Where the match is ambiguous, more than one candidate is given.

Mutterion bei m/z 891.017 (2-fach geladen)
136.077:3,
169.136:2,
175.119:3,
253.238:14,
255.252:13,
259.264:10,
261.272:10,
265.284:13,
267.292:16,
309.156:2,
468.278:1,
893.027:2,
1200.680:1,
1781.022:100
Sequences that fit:
* (+304.21)-YIGPVLVSVNPYR - fairly confident, 85%
Modified residues: a TMTpro tag on the N-terminus | Formula: C78[13C]7H134N18[15N]2O21 | Calculated monoisotopic mass: 1780.0208 Da | Bond coverage: 3 of 12 | Residues whose order the peaks leave open: G3-Y12
Peak assignments: {"136.077": "Y immonium", "175.119": "y1", "468.278": "b1", "1200.680": "y11", "1781.022": "prec"}

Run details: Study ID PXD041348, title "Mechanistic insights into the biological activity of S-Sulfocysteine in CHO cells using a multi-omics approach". The sample analysed here came from Cricetulus griseus. The sample: run type: fraction series; strain: CHO-K1 GS; material: cells; extract: tryptic peptides, high pH reversed-phase fraction; fraction: fraction 4. The protease here was trypsin. Mass spectrometer used: timsTOF Pro.